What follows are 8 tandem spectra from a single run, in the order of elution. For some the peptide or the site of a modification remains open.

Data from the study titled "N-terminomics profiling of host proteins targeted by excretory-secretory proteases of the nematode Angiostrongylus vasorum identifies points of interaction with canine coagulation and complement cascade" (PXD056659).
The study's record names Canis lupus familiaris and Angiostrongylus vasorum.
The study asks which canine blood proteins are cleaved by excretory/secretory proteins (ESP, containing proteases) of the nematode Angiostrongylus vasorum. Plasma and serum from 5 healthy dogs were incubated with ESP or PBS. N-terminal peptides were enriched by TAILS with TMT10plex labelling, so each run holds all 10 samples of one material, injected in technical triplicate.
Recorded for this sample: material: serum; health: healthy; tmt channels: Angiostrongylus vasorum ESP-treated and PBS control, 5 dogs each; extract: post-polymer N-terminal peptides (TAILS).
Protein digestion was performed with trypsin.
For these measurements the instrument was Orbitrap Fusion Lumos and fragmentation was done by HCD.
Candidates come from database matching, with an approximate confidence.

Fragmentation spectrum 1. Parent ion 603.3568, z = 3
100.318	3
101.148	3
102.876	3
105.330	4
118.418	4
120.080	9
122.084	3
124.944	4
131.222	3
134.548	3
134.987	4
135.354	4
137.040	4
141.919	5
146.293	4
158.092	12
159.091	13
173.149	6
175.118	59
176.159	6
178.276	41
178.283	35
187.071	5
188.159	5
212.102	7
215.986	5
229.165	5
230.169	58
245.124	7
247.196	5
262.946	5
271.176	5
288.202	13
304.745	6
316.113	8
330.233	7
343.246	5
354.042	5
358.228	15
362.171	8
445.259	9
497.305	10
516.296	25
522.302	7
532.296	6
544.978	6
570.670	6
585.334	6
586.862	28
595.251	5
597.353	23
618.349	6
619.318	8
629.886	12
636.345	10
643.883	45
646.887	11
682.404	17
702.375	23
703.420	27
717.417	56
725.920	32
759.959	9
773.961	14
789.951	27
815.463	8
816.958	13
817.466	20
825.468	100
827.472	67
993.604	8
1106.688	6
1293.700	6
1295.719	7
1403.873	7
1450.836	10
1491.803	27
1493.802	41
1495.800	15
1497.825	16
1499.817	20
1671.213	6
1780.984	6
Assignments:
175.118  y1 +R
522.302  y4 +FLS
636.345  y5 +N
993.604  y6 +K(tmt)
497.305  y6++
1106.688  y7 +L
646.887  y8++ +W
682.404  y9++ +A
1450.836  y10 +S
725.920  y10++
358.228  b1 +(tmt)-Q
445.259  b2 +S
516.296  b3 +A
702.375  b4 +W
815.463  b5 +L
586.862  b6++ +K(tmt)
643.883  b7++ +N
717.417  b8++ +F
773.961  b9++ +L
158.092  y1-NH3
245.124  y2-NH3
619.318  y5-NH3
330.233  a1
597.353  p-H2O+++
120.080  imm(F)
159.091  imm(W)
230.169  whole tag
ID: (tmt)-QSAWLK(tmt)NFLSR (prob. 0.99)
Chemical formula: C78[13C]8H136N20[15N]2O20; Calculated monoisotopic mass: 1807.0510 Da; Mass error: -1.4 ppm; Explained intensity: 43%; Bond coverage: 10 of 10; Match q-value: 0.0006

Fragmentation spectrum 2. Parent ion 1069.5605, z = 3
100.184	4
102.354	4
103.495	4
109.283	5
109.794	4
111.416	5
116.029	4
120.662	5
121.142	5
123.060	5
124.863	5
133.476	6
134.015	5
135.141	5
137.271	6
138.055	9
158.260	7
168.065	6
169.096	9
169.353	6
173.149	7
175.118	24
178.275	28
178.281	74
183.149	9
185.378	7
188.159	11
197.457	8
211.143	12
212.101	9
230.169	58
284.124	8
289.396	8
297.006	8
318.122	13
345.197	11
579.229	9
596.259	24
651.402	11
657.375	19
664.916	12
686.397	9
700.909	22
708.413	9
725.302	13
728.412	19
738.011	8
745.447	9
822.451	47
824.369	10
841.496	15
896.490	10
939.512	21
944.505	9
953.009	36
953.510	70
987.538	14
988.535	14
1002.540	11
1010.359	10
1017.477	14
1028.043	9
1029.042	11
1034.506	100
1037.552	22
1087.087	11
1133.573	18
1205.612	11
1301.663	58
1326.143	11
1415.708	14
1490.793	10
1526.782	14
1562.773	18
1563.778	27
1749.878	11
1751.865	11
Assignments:
175.118  y1 +R
596.259  y4 +NFC(cam)
725.302  y5 +E
824.369  y6 +V
1034.506  y8 +PL
1133.573  y9 +V
1301.663  y11 +PA
1415.708  y12 +N
1562.773  y13 +F
657.375  b3 +(tmt)-QAK(succ)
728.412  b4 +A
841.496  b5 +L
700.909  b8++ +SK(tmt)D
822.451  b10++ +QD
953.009  b12++ +FN
318.122  y2-NH3
579.229  y4-NH3
1017.477  y8-NH3
1028.043  b14-H2O++
169.096  internal PA
183.149  internal PL-CO
211.143  internal PL
212.101  internal NP
230.169  whole tag
953.510  b12++ M+1
1563.778  y13 M+1
ID: (tmt)-QAK(succ)ALSK(tmt)DQDFNPAVPLVENFC(cam)R isolated at M+1 (prob. 0.85); or other (prob. 0.15)
Chemical formula: C136[13C]8H227N35[15N]2O43S; Calculated monoisotopic mass: 3204.6643 Da; Explained intensity: 56%; Bond coverage: 13 of 22

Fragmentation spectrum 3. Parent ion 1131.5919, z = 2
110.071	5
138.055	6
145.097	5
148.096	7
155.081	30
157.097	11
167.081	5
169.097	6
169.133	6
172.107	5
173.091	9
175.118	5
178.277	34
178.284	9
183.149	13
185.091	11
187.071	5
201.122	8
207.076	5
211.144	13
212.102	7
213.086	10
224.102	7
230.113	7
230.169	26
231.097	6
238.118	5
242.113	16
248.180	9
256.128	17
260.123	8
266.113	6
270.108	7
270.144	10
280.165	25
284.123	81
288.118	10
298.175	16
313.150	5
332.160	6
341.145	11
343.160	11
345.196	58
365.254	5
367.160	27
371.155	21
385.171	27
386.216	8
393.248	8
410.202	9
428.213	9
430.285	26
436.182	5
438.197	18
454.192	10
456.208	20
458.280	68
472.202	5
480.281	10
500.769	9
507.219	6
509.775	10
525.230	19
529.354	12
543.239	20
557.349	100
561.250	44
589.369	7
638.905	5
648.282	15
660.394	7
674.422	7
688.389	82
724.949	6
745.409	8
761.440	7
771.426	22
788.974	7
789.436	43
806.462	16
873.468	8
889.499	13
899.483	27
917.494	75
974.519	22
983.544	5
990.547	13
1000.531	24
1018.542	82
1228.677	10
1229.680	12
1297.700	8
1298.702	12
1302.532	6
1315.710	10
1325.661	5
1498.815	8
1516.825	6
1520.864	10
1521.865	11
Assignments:
561.250  y6
648.282  y7 +S
345.196  b1 +(tmt)-D
458.280  b2 +I
557.349  b3 +V
688.389  b4 +M
789.436  b5 +T
917.494  b6 +Q
1018.542  b7 +T
1228.677  b9 +PL
1315.710  b10 +S
260.123  y3-H2O
543.239  y6-H2O
771.426  b5-H2O
899.483  b6-H2O
1000.531  b7-H2O
1297.700  b10-H2O
430.285  a2
529.354  a3
660.394  a4
761.440  a5
889.499  a6
990.547  a7
145.097  internal TA-CO
155.081  internal PG
157.097  internal SP-CO
167.081  internal SP-H2O
173.091  internal TA
183.149  internal PL-CO
185.091  internal SP
187.071  internal GE
201.122  internal LS
211.144  internal PL
212.102  internal TQ-H2O
213.086  internal ET-H2O
224.102  internal SPG-H2O
230.113  internal TQ
231.097  internal ET
242.113  internal SPG
266.113  internal PGE-H2O
270.108  internal GET-H2O
280.165  internal PLS-H2O
284.123  internal PGE
288.118  internal GET
298.175  internal PLS
371.155  internal SPGE
385.171  internal PGET
428.213  internal TQTP
456.208  internal PGETA
230.169  whole tag
1229.680  b9 M+1
1298.702  b10-H2O M+1
ID: (tmt)-DIVMTQTPLSLSVSPGETAS (prob. 0.99)
Chemical formula: C94[13C]4H165N22[15N]O35S; Calculated monoisotopic mass: 2261.1664 Da; Mass error: +1.3 ppm; Explained intensity: 73%; Bond coverage: 11 of 19; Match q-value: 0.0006

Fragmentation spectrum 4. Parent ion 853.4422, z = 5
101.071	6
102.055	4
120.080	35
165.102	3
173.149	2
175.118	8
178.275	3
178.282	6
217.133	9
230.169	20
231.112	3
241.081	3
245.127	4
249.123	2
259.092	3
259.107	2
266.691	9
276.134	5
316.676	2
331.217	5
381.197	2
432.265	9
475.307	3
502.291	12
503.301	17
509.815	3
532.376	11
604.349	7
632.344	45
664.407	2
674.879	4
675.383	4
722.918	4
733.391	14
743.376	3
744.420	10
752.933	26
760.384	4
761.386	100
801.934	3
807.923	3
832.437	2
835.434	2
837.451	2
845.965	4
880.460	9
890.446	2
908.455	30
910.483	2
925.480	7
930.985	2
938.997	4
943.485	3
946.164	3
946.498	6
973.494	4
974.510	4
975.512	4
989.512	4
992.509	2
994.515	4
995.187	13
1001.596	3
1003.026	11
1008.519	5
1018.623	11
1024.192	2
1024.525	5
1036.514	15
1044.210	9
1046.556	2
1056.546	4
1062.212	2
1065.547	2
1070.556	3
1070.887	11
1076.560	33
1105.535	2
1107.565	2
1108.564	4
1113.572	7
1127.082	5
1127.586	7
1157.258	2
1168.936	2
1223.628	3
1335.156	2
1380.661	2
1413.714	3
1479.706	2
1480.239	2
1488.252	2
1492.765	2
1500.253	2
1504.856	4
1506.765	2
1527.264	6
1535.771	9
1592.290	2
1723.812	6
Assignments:
175.118  y1 +R
532.376  y2 +K(tmt)
266.691  y2++
1018.623  y6
509.815  y6++
1504.856  y10
752.933  y10++
502.291  y10+++
845.965  y12++ +AD
910.483  y13++ +E
938.997  y14++ +G
974.510  y15++ +A
1003.026  y16++ +G
1076.560  y17++ +F
1127.082  y18++ +T
946.164  y21+++ +N(-nh3)EK(tmt)
995.187  y22+++ +F
1044.210  y23+++ +F
331.217  b1 +(tmt)-T
432.265  b2 +T
503.301  b3 +A
632.344  b4 +E
761.386  b5 +E
908.455  b6 +F
1036.514  b7 +Q
1001.596  y6-NH3
664.407  y9-NH3++
744.420  y10-NH3++
801.934  y11-NH3++
837.451  y12-NH3++
994.515  y16-NH3++
743.376  b5-H2O
890.446  b6-H2O
475.307  a3
604.349  a4
733.391  a5
880.460  a6
1008.519  a7
217.133  internal PF-CO
231.112  internal TF-H2O
241.081  internal EE-H2O
245.127  internal PF
249.123  internal TF
259.092  internal EE
276.134  internal FQ
975.512  internal PFFN(-nh3)EK(tmt)
101.071  imm(Q)
102.055  imm(E)
120.080  imm(F)
230.169  whole tag
946.498  y21+++ M+1
1127.586  y18++ M+1
ID: (tmt)-TTAEEFQPFFN(-nh3)EK(tmt)TFGAGEADC(cam)GLRPLFEK(tmt)R (prob. 0.65); or other (prob. 0.35)

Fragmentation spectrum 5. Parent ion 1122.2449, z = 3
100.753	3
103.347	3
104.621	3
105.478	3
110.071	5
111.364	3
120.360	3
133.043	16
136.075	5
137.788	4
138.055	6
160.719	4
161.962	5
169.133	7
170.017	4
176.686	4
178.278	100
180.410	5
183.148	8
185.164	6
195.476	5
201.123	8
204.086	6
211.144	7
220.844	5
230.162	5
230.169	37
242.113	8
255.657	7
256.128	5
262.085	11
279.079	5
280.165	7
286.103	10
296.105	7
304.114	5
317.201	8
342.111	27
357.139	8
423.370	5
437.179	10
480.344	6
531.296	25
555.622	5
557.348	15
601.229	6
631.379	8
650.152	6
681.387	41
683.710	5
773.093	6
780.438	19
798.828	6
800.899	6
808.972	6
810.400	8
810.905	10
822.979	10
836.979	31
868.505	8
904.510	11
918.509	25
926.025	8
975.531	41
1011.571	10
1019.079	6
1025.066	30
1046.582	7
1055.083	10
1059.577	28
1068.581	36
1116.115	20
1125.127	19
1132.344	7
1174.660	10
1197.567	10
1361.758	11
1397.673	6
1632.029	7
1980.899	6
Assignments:
342.111  y2 +C(cam)Y
601.229  y5 +AST
317.201  b1 +(tmt)-S
531.296  b3 +VD
1361.758  b8
681.387  b8++
780.438  b10++ +PT
836.979  b11++ +L
918.509  b12++ +Y
975.531  b13++ +N
1025.066  b14++ +V
1068.581  b15++ +S
1125.127  b16++ +L
1174.660  b17++ +V
1059.577  b15-H2O++
1116.115  b16-H2O++
201.123  internal SL
262.085  internal TC(cam)
286.103  internal SDT-H2O
304.114  internal SDT
133.043  imm(C(cam))
136.075  imm(Y)
230.169  whole tag
ID: (tmt)-SVDK(succ)STGK(tmt)PTLYNVSLVLSDTASTC(cam)Y (prob. 0.35); or other (prob. 0.65)

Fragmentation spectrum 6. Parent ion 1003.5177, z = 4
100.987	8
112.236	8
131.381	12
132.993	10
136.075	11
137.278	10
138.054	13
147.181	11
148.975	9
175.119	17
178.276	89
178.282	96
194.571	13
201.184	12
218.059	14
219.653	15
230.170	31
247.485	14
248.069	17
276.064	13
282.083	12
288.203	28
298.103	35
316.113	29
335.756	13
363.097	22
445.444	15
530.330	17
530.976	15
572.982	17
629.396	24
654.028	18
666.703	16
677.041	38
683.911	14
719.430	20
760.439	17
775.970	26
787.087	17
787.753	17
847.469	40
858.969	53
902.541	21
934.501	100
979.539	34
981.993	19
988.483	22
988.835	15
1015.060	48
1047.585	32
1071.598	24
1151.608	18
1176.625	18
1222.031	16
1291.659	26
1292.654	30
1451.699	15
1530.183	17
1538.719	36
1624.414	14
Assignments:
175.119  y1 +R
288.203  y2 +L
530.330  y4 +LE
629.396  y5 +V
760.439  y6 +M
847.469  y7 +S
934.501  y8 +S
1047.585  y9 +L
1176.625  y10 +E
1291.659  y11 +D
1451.699  y12 +C(cam)
1538.719  y13 +S
858.969  b10++
572.982  b10+++
979.539  b12++ +LQ
1015.060  b13++ +A
677.041  b13+++
1071.598  b14++ +I
1151.608  b15++ +C(cam)
787.087  b16+++ +G
988.483  b21+++
218.059  internal C(cam)G
248.069  internal SC(cam)
276.064  internal C(cam)D
363.097  internal SC(cam)D
136.075  imm(Y)
230.170  whole tag
1292.654  y11 M+1
ID: (tmt)-TNYIGHK(succ)TK(tmt)DLQAIC(cam)GISC(cam)DELSSMVLELR isolated at M+1 (prob. 0.90)
Chemical formula: C166[13C]8H287N43[15N]2O56S3; Calculated monoisotopic mass: 4009.0365 Da; Explained intensity: 54%; Bond coverage: 18 of 29

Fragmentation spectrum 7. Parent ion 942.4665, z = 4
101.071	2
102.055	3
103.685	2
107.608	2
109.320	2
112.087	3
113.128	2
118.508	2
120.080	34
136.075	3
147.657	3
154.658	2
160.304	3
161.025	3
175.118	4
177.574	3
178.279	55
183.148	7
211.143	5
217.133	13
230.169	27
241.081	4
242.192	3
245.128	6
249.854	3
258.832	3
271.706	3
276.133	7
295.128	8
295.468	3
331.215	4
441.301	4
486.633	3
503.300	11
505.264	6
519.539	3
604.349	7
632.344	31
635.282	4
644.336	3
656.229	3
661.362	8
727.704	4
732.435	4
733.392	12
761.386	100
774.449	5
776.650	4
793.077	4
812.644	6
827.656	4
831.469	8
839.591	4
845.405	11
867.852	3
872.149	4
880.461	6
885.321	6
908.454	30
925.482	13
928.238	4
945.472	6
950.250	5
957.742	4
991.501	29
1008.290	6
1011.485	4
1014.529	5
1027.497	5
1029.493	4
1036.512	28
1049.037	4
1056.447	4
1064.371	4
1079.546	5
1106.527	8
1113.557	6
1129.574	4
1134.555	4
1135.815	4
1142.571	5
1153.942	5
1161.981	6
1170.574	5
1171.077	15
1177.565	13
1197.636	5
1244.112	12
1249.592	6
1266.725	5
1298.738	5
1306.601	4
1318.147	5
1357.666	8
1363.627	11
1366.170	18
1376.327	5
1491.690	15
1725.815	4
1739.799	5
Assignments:
295.128  y2 +FE
505.264  y4 +PL
661.362  y5 +R
774.449  y6 +L
831.469  y7 +G
991.501  y8 +C(cam)
1106.527  y9 +D
1177.565  y10 +A
1306.601  y11 +E
1363.627  y12 +G
1491.690  y14 +GA
1739.799  y16 +TF
1049.037  y17++ +K(tmt)
1113.557  y18++ +E
1170.574  y19++ +N
1244.112  y20++ +F
1366.170  y22++ +PF
331.215  b1 +(tmt)-T
503.300  b3 +TA
632.344  b4 +E
761.386  b5 +E
908.454  b6 +F
1036.512  b7 +Q
1014.529  b13++
644.336  y5-NH3
1357.666  y22-NH3++
1129.574  b15-H2O++
604.349  a4
733.392  a5
880.461  a6
183.148  internal PL-CO
211.143  internal PL
217.133  internal PF-CO
245.128  internal PF
276.133  internal FQ
635.282  internal PFFNE
101.071  imm(Q)
102.055  imm(E)
112.087  imm(R-NH3)
120.080  imm(F)
230.169  whole tag
ID: (tmt)-TTAEEFQPFFNEK(tmt)TFGAGEADC(cam)GLRPLFE (prob. 0.99)
Chemical formula: C165[13C]8H254N38[15N]2O52S; Calculated monoisotopic mass: 3765.8391 Da; Mass error: -0.6 ppm; Explained intensity: 63%; Bond coverage: 22 of 28; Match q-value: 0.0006

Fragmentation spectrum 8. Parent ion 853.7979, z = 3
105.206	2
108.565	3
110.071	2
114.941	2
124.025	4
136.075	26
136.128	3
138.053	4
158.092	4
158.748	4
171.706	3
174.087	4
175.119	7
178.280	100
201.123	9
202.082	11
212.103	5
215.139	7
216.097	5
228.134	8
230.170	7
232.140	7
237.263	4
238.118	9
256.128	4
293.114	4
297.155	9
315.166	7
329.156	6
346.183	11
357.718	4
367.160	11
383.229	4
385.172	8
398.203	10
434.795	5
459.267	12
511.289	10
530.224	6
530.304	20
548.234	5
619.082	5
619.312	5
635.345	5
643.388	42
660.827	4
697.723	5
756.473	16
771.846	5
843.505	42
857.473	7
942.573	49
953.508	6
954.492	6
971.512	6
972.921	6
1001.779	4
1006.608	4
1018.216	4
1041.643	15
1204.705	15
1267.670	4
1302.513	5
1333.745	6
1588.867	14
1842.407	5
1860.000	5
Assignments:
175.119  y1 +R
232.140  y2 +G
346.183  y3 +N
459.267  y4 +L
530.304  y5 +A
643.388  y6 +I
756.473  y7 +I
843.505  y8 +S
942.573  y9 +V
1041.643  y10 +V
1204.705  y11 +Y
1333.745  y12 +E
1588.867  y15 +PGT
202.082  b2 +NS
315.166  b3 +I
857.473  b8
971.512  b9 +N
158.092  y1-NH3
329.156  y3-NH3
297.155  b3-H2O
398.203  b4-H2O
511.289  b5-H2O
953.508  b9-H2O
954.492  b9-NH3
174.087  a2
201.123  internal SI
212.103  internal NP
215.139  internal IT
216.097  internal TN
228.134  internal NL
238.118  internal PGT-H2O
256.128  internal PGT
293.114  internal EY
385.172  internal PGTE
548.234  internal PGTEY
136.075  imm(Y)
ID: NSITLTNLNPGTEYVVSIIALNGR (prob. 0.99)
Chemical formula: C112H187N31O37; Calculated monoisotopic mass: 2558.3704 Da; Mass error: +0.6 ppm; Explained intensity: 65%; Bond coverage: 16 of 23; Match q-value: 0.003